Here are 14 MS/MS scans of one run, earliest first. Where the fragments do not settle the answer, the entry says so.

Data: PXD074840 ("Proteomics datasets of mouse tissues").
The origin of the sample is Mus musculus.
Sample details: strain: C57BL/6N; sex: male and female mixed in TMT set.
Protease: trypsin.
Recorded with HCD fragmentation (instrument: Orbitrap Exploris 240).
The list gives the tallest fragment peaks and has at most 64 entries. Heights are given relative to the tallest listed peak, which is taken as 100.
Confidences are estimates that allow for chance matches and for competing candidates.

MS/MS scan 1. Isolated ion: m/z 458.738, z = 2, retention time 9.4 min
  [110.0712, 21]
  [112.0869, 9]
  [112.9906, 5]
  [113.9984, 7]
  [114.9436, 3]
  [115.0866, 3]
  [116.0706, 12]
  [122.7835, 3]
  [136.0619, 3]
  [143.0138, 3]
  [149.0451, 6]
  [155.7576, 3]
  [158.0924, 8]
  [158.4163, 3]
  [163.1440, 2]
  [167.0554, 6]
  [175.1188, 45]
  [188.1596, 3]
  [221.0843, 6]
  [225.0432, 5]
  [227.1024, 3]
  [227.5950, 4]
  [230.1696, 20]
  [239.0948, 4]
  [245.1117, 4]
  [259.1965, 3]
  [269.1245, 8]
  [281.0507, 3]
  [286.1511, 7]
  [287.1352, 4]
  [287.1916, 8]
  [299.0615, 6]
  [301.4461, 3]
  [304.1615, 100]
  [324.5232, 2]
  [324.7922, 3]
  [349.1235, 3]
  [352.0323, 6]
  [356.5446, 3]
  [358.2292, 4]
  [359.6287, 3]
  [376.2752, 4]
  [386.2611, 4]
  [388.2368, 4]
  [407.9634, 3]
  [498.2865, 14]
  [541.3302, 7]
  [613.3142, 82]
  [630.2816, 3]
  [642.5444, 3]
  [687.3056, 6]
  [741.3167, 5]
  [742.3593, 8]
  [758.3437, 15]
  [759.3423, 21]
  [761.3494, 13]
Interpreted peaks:
112.0869: imm(R-NH3)
158.0924: y1-NH3
175.1188: y1
230.1696: whole tag
259.1965: a1
286.1511: y2-H2O
287.1352: y2-NH3
287.1916: b1
304.1615: y2
498.2865: b4
613.3142: b5
630.2816: y6
742.3593: b6
Plausible peptides:
1. [TMT6plex]-GPGGDER | 0.40

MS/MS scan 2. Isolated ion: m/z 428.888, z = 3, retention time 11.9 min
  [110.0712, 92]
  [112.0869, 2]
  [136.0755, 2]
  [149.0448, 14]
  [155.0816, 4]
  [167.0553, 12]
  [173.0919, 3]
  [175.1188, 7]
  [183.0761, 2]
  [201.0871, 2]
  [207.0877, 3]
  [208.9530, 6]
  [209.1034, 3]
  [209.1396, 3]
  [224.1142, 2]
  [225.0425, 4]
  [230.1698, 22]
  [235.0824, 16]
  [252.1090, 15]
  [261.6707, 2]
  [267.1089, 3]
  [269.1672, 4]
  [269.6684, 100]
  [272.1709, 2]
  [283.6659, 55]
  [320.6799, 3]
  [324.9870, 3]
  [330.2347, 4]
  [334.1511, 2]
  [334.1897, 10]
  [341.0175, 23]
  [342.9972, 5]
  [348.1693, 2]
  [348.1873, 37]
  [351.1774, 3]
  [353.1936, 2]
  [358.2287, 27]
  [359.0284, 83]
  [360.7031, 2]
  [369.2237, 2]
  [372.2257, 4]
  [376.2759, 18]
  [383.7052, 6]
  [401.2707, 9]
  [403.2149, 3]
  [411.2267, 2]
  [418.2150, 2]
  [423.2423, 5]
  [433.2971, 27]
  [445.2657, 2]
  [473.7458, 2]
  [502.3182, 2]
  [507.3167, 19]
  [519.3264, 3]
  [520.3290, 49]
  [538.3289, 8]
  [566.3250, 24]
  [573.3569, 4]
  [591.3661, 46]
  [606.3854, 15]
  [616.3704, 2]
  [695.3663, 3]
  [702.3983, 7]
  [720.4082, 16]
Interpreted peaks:
112.0869: imm(R-NH3)
175.1188: y1
230.1698: whole tag
272.1709: y2
320.6799: y5^2
369.2237: y3
507.3167: y4-H2O
Plausible peptides:
1. [TMT6plex]-NADDDRPPR | 0.90
Chemical formula: C49[13C]4H86N17[15N]O19
Share of listed intensity explained: 7%

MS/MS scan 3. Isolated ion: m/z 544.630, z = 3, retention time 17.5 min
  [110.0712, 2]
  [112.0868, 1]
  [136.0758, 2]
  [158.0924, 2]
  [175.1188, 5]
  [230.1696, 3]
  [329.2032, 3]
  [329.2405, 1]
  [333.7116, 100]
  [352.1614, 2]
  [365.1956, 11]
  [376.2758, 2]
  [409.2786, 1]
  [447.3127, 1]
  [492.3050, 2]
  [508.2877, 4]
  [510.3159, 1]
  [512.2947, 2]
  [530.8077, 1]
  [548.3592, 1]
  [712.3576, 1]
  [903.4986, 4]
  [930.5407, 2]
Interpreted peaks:
112.0868: imm(R-NH3)
230.1696: whole tag
365.1956: b4^2
376.2758: y1
447.3127: y2
548.3592: y3
712.3576: b4-NH3
903.4986: y6
Plausible peptides:
1. [TMT6plex]-NRNDPEETAK[TMT6plex] | 0.90
Chemical formula: C62[13C]8H116N18[15N]2O24
Share of listed intensity explained: 15%

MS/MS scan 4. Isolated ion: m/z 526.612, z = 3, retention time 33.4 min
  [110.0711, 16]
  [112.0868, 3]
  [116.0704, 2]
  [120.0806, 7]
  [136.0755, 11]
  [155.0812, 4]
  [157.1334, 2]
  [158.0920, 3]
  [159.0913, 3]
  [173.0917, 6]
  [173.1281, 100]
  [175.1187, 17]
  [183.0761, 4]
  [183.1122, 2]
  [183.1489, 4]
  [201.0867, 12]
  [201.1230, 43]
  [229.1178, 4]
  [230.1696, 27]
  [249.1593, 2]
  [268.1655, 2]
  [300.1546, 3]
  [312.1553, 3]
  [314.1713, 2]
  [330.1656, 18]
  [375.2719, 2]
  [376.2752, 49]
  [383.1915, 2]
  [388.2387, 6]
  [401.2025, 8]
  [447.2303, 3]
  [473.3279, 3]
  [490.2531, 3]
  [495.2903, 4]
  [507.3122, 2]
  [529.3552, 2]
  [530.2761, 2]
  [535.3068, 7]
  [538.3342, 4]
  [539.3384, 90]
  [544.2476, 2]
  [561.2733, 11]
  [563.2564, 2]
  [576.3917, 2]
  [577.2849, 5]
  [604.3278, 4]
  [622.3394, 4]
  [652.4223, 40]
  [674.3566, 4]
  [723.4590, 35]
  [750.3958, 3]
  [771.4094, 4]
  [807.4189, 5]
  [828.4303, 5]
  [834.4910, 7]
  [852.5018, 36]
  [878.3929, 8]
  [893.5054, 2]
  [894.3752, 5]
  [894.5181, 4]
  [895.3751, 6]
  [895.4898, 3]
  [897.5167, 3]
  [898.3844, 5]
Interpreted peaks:
112.0868: imm(R-NH3)
120.0806: imm(F)
158.0920: y1-NH3
175.1187: y1
230.1696: whole tag
388.2387: b2
447.2303: y4
507.3122: a3
535.3068: b3
544.2476: y5-NH3
561.2733: y5
604.3278: b4-H2O
622.3394: b4
674.3566: y6
750.3958: b5
771.4094: y7
807.4189: b6
828.4303: y8
Plausible peptides:
1. [TMT6plex]-ASFSQGPINSANR | 0.90
Chemical formula: C64[13C]4H109N20[15N]O22
Share of listed intensity explained: 17%

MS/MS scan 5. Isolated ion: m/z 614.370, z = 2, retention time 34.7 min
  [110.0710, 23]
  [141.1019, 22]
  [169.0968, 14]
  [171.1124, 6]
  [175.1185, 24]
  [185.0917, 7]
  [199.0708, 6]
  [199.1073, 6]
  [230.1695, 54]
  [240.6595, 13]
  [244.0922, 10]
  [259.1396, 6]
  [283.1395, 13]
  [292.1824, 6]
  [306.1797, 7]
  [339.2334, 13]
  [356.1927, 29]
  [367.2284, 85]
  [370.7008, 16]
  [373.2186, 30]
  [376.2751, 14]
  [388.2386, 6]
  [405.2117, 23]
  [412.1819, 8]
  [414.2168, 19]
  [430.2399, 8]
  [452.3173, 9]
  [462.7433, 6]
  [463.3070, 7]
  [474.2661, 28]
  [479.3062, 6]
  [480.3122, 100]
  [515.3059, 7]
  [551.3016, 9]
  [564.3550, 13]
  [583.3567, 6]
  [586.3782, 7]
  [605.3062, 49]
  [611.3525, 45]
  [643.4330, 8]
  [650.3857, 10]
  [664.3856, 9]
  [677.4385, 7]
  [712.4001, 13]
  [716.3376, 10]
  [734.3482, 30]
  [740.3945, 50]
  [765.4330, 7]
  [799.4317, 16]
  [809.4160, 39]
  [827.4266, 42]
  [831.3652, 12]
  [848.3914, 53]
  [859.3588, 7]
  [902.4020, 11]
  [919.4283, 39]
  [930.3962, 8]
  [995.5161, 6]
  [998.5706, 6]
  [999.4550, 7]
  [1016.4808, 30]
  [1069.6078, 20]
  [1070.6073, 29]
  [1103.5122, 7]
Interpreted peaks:
230.1695: whole tag
376.2751: y1
388.2386: b2
463.3070: y2
551.3016: b3
564.3550: y3
664.3856: b4
677.4385: y4
765.4330: b5
Plausible peptides:
1. [TMT6plex]-GTYLTSK[TMT6plex] | 0.90
Chemical formula: C50[13C]8H96N10[15N]2O16
Share of listed intensity explained: 10%
Apparently also in the isolation window: [TMT6plex]-HLMESPANEMTPTR [z=3] - y1 175.1185, y3 373.2186, y4 474.2661, b2 480.3122, y5 605.3062, b3 611.3525, y6 734.3482, b4 740.3945, b5 827.4266, y7 848.3914, y8 919.4283, b7 995.5161, y9 1016.4808, y10 1103.5122

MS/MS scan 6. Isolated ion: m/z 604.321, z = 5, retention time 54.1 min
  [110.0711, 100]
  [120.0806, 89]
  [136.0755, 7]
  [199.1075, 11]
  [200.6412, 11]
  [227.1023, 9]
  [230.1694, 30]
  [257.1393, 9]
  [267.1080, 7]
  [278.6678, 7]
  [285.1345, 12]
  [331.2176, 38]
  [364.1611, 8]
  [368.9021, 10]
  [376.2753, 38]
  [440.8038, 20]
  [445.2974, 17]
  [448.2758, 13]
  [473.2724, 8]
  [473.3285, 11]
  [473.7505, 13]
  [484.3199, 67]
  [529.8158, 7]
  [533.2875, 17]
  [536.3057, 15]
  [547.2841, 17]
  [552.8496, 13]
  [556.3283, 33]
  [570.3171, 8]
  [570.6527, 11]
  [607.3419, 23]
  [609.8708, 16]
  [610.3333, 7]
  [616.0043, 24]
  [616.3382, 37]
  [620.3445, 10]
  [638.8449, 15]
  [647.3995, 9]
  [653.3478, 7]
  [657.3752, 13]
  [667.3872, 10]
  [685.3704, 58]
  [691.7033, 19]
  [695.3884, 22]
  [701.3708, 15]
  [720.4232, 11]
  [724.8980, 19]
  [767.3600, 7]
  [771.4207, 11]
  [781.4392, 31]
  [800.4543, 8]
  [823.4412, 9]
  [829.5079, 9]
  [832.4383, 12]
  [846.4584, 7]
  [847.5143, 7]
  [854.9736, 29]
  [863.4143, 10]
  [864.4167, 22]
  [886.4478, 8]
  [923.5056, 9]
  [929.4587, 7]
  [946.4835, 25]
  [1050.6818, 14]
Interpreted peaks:
110.0711: imm(H)
120.0806: imm(F)
199.1075: int. PE-CO
227.1023: int. PE
230.1694: whole tag
257.1393: int. HF-CO
267.1080: int. EH
285.1345: int. HF
331.2176: b1
364.1611: int. PEH
368.9021: y5^3
376.2753: y1
440.8038: y3^2
484.3199: y4^2
552.8496: y5^2
556.3283: b3
570.3171: y10^3
570.6527: y10^3 isotope
609.8708: y6^2
616.0043: y11^3
616.3382: y11^3 isotope
657.3752: a4
667.3872: y7^2
685.3704: b4
724.8980: y8^2
781.4392: y9^2
832.4383: b5
846.4584: y10-NH3^2
854.9736: y10^2
923.5056: y11^2
929.4587: b6-NH3
946.4835: b6
Plausible peptides:
1. [TMT6plex]-TPQEFNPEHFLDDNHSFK[TMT6plex]K[TMT6plex] | 0.99
Chemical formula: C129[13C]12H208N31[15N]3O39
Share of listed intensity explained: 68%

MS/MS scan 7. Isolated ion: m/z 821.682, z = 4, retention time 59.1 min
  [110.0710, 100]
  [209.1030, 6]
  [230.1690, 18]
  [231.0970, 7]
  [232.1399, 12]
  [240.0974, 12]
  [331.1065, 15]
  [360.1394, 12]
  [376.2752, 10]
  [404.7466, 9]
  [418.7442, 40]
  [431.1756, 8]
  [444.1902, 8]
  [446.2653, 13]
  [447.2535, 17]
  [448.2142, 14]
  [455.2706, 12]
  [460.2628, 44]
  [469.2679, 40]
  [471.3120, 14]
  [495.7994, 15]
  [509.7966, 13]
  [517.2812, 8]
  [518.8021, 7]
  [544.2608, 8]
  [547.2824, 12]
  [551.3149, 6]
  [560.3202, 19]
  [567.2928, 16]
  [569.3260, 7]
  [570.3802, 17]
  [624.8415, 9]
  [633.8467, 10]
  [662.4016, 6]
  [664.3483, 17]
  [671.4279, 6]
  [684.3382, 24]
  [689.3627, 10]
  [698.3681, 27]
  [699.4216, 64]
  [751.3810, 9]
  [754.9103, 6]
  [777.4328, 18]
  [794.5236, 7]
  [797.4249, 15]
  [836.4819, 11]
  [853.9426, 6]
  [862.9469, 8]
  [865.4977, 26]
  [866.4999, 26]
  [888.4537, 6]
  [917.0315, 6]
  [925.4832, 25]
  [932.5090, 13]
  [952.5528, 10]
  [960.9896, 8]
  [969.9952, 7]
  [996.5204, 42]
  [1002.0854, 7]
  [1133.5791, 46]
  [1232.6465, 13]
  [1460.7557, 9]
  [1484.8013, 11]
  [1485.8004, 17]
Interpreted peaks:
110.0710: imm(H)
209.1030: int. HA
230.1690: whole tag
231.0970: int. TE
232.1399: y2
360.1394: int. TEE
418.7442: b5^2
431.1756: int. TDVD
448.2142: y4
460.2628: b6-H2O^2
469.2679: b6^2
471.3120: b2
509.7966: b7-H2O^2
518.8021: b7^2
547.2824: y5
560.3202: b8-H2O^2
567.2928: y10^2
569.3260: b8^2
570.3802: b3
624.8415: b9-H2O^2
633.8467: b9^2
671.4279: a4
684.3382: y6
689.3627: b10-H2O^2
698.3681: b10^2
699.4216: b4
754.9103: b11^2
797.4249: y7
836.4819: b5
853.9426: b13-H2O^2
862.9469: b13^2
888.4537: y16^2
925.4832: y8
960.9896: b15-H2O^2
969.9952: b15^2
996.5204: y9
1133.5791: y10
1232.6465: y11
1460.7557: y13
Plausible peptides:
1. [TMT6plex]-LQVEHTVTEEITDVDLVHAQIHVSEGR | 0.99
Chemical formula: C139[13C]4H232N39[15N]O48
Share of listed intensity explained: 71%

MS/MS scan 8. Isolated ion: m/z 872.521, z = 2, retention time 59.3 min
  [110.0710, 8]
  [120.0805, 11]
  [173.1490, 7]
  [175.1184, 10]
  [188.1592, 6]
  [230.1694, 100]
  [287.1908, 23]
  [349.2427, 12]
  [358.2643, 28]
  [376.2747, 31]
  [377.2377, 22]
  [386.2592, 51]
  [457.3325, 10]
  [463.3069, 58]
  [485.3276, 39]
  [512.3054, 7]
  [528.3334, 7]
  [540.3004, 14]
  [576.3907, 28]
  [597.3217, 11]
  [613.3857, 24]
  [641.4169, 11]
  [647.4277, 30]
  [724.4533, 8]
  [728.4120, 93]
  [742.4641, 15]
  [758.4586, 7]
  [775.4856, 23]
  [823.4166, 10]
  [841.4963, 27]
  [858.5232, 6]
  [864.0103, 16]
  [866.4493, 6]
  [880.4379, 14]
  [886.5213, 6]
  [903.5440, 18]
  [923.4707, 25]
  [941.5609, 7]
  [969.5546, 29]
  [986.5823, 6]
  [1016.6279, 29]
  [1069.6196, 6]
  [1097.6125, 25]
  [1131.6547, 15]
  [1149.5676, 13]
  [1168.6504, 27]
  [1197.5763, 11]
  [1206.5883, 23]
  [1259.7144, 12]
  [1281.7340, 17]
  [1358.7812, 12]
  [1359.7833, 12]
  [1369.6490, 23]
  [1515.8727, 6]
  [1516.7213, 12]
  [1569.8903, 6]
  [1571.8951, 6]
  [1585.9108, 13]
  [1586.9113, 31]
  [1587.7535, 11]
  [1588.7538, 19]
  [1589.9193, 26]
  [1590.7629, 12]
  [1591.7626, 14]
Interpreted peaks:
230.1694: whole tag
287.1908: b1
358.2643: a2
376.2747: y1
386.2592: b2
457.3325: a3
463.3069: y2
485.3276: b3
576.3907: y3
613.3857: b4
647.4277: y4
728.4120: b5
758.4586: y5-NH3
775.4856: y5
841.4963: b6
864.0103: p-NH3^2
886.5213: y6-NH3
903.5440: y6
941.5609: a7
969.5546: b7
1016.6279: y7
1069.6196: a8
1097.6125: b8
1131.6547: y8
1168.6504: b9
1259.7144: y9
1281.7340: b10
1358.7812: y10
1359.7833: y10 isotope
Plausible peptides:
1. [TMT6plex]-GVVQDLQQAISK[TMT6plex] | 0.99
Chemical formula: C71[13C]8H136N18[15N]2O23
Share of listed intensity explained: 65%
Apparently also in the isolation window: [TMT6plex]-FYGPEGPYGVFAGR [z=2] - y1 175.1184, b2 540.3004, b3 597.3217, b5 823.4166, y8 866.4493, b6 880.4379, y9 923.4707, y11 1149.5676, b9 1197.5763, y12 1206.5883, y13 1369.6490

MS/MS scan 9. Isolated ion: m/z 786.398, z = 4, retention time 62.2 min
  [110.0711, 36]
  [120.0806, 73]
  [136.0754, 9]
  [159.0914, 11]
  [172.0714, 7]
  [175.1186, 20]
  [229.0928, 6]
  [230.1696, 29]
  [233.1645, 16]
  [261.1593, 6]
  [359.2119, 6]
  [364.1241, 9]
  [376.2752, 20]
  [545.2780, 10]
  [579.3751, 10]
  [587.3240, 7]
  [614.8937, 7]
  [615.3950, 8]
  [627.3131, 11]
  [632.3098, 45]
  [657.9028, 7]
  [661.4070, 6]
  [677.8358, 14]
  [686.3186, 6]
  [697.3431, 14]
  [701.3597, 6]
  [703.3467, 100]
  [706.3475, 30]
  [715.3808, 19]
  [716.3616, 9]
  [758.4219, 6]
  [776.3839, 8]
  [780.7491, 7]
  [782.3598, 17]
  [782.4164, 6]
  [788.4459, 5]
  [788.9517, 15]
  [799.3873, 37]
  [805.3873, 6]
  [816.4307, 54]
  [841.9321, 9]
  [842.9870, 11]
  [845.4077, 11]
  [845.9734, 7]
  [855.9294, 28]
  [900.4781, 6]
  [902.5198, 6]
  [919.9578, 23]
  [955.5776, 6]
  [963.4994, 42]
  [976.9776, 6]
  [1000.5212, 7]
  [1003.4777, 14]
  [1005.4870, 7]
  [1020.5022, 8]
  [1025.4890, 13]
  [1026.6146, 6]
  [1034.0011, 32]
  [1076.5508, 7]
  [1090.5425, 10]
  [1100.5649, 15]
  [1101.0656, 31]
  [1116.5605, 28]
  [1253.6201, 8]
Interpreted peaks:
110.0711: imm(H)
120.0806: imm(F)
159.0914: imm(W)
172.0714: int. NG
175.1186: y1
229.0928: int. NGG
230.1696: whole tag
233.1645: int. LF-CO
261.1593: int. LF
545.2780: y4
587.3240: b3
627.3131: b9^2
632.3098: y5
677.8358: b10^2
686.3186: y6-NH3
697.3431: b11-H2O^2
703.3467: y6
706.3475: b11^2
716.3616: b4
799.3873: b12^2
816.4307: y7
845.4077: b5
855.9294: b13^2
919.9578: b14^2
963.4994: y8
976.9776: b15^2
1003.4777: b7
1005.4870: b16^2
1025.4890: b17-NH3^2
1034.0011: b17^2
1090.5425: b18^2
1116.5605: b8
1253.6201: b9
Plausible peptides:
1. [TMT6plex]-DLEEETGLHTGWIQNGGLFIASNQQR | 0.99
Chemical formula: C134[13C]4H213N38[15N]O45
Share of listed intensity explained: 72%

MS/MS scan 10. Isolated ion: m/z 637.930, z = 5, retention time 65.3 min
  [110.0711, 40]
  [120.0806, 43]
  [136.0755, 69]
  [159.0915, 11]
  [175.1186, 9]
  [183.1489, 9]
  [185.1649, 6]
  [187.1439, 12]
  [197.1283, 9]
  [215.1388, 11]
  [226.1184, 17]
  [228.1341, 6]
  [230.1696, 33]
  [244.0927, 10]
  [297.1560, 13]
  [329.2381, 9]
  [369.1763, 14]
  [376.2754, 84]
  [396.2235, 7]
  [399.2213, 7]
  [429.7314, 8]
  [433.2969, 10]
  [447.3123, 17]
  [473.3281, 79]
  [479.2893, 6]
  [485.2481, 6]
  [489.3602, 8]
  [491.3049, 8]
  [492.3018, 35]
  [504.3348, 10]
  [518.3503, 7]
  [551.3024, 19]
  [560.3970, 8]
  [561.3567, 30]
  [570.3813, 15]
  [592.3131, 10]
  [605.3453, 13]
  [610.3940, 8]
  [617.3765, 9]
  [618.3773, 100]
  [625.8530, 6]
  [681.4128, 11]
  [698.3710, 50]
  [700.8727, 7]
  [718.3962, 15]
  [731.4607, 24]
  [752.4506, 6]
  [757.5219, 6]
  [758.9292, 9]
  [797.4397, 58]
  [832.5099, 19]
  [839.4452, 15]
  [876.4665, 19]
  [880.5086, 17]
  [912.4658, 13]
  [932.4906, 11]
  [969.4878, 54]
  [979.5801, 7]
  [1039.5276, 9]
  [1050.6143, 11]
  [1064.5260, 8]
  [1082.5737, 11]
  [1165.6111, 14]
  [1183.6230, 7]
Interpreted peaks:
110.0711: imm(H)
120.0806: imm(F)
136.0755: imm(Y)
230.1696: whole tag
329.2381: b1
376.2754: y1
473.3281: y2
479.2893: y6^2
485.2481: int. SLFH
492.3018: b2
561.3567: a3
700.8727: y10^2
718.3962: b4
876.4665: b6
1039.5276: b7
Plausible peptides:
1. [TMT6plex]-VYPETGYINYDQLEENASLFHPK[TMT6plex] | 0.90
Chemical formula: C141[13C]8H219N31[15N]2O44
Share of listed intensity explained: 39%

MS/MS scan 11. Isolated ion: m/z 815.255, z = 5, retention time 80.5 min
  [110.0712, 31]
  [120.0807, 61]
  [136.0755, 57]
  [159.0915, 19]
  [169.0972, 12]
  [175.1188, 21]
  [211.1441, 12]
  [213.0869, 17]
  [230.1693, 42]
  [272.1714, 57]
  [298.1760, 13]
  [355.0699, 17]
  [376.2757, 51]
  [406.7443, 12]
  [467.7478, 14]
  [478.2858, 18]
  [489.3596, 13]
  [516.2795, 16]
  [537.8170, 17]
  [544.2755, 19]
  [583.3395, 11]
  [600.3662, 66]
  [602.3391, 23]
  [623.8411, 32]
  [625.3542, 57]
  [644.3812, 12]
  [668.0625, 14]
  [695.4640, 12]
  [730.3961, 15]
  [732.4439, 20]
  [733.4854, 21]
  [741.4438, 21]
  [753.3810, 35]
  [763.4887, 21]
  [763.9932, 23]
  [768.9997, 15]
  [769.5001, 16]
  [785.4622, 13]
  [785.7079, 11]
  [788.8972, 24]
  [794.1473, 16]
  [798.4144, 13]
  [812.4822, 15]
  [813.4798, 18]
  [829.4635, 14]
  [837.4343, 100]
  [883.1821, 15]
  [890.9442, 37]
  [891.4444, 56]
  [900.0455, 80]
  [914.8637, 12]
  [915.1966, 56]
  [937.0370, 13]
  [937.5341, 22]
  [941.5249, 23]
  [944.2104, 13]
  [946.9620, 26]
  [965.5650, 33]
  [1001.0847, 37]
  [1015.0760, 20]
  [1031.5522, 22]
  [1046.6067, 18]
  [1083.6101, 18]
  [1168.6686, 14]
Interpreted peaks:
136.0755: imm(Y)
159.0915: imm(W)
230.1693: whole tag
376.2757: y1
467.7478: y6^2
516.2795: y7^2
600.3662: y3-H2O
625.3542: b4-H2O
730.3961: b5
763.4887: b10^2
763.9932: b10^2 isotope
829.4635: b6
1031.5522: y7
Plausible peptides:
1. [TMT6plex]-AVDQSVLLLK[TMT6plex]PESELSPSWIYNLPGMQQNK[TMT6plex] | 0.60

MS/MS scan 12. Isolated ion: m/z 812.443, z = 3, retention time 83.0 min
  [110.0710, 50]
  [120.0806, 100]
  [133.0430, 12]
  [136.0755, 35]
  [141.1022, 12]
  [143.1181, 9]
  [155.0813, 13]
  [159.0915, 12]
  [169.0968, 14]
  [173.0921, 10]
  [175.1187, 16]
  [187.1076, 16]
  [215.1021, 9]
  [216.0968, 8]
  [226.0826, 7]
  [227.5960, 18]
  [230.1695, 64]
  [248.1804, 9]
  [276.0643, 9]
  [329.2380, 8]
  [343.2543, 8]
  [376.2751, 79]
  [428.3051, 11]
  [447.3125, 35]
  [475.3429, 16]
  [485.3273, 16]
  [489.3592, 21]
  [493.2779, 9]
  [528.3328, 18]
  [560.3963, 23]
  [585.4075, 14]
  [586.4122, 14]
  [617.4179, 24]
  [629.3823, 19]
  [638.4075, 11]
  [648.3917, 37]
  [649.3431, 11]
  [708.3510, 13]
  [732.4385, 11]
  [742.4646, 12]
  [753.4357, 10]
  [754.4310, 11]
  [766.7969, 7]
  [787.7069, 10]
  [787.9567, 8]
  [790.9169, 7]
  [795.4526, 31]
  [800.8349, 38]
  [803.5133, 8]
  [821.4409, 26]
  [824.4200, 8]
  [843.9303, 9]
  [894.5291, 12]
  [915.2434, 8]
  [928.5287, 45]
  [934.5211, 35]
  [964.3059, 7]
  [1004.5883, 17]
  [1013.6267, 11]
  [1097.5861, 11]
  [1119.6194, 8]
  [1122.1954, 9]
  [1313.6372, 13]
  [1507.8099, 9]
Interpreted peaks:
120.0806: imm(F)
175.1187: y1
230.1695: whole tag
528.3328: b3
585.4075: y5
629.3823: b4
742.4646: b5
803.5133: y7
928.5287: b7
1004.5883: y9
1119.6194: y10
Plausible peptides:
1. [TMT6plex]-GIQTLADPGSFDSNAFALLLR | 0.90
Chemical formula: C107[13C]4H176N27[15N]O33
Share of listed intensity explained: 27%

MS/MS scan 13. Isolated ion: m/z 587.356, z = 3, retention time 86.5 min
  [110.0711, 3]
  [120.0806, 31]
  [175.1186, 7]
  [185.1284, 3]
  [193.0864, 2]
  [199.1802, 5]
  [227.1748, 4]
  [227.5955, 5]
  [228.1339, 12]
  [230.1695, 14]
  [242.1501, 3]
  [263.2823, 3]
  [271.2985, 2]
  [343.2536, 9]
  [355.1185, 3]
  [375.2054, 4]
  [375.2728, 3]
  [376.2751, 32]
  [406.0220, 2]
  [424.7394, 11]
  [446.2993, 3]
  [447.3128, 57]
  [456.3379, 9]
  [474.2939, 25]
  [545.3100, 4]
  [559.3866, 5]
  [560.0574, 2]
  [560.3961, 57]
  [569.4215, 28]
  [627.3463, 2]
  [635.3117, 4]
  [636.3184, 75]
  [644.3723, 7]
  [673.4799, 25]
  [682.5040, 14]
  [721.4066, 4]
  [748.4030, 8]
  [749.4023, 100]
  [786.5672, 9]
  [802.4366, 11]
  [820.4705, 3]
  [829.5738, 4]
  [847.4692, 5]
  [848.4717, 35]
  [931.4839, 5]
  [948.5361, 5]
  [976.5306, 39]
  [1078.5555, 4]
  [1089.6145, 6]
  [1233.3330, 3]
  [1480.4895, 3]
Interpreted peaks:
120.0806: imm(F)
175.1186: y1
230.1695: whole tag
343.2536: b1
456.3379: b2
569.4215: b3
627.3463: y5-NH3
644.3723: y5
682.5040: b4
802.4366: y7
829.5738: b5
931.4839: y8
1078.5555: y9
Plausible peptides:
1. [TMT6plex]-ILLIFEGTNEILR | 0.99
Chemical formula: C79[13C]4H139N18[15N]O22
Share of listed intensity explained: 20%

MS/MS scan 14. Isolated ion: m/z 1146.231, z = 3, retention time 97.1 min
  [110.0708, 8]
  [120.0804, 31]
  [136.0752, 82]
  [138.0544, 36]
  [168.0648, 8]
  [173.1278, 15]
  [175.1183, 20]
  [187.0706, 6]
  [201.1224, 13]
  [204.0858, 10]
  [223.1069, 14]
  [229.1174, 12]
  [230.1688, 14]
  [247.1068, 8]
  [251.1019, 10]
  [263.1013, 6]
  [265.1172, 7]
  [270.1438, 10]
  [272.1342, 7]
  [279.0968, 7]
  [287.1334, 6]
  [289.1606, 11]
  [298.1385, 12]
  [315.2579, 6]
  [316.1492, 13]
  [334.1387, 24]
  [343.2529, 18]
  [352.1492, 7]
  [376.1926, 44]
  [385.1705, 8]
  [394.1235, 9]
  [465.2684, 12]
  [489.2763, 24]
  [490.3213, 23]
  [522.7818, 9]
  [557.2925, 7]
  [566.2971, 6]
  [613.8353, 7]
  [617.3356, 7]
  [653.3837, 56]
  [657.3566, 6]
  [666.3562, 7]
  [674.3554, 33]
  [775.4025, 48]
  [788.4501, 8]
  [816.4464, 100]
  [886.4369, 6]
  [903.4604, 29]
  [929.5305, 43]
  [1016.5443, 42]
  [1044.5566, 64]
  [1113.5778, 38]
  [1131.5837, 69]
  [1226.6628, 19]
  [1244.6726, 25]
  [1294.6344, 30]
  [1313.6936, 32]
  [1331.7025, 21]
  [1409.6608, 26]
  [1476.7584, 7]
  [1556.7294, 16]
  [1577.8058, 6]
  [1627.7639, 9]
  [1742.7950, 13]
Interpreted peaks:
120.0804: imm(F)
136.0752: imm(Y)
173.1278: int. SL-CO
175.1183: y1
187.0706: int. DA
201.1224: int. SL
223.1069: int. SY-CO
229.1174: int. ID
230.1688: whole tag
247.1068: int. YT-H2O
251.1019: int. SY
263.1013: int. FD
265.1172: int. YT
272.1342: y2-NH3
279.0968: int. DY
287.1334: int. QTG
289.1606: y2
298.1385: int. IDS-H2O
315.2579: a1
316.1492: int. IDS
334.1387: int. DAF
343.2529: b1
352.1492: int. SYT
376.1926: y3
394.1235: int. DYD
489.2763: y4
490.3213: b2
617.3356: y5
653.3837: b3
674.3554: y6
775.4025: y7
788.4501: a4
816.4464: b4
886.4369: y8-NH3
903.4604: y8
929.5305: b5
1016.5443: y9
1044.5566: b6
1113.5778: b7-H2O
1131.5837: b7
1226.6628: b8-H2O
1244.6726: b8
1294.6344: y11
1313.6936: b9-H2O
1331.7025: b9
1409.6608: y12
1476.7584: b10-H2O
1556.7294: y13
1577.8058: b11-H2O
1627.7639: y14
1742.7950: y15
Plausible peptides:
1. [TMT6plex]-IFYYIDSLSYTVDAFDYDLQTGQISNR | 0.95
Chemical formula: C155[13C]4H231N34[15N]O50
Share of listed intensity explained: 90%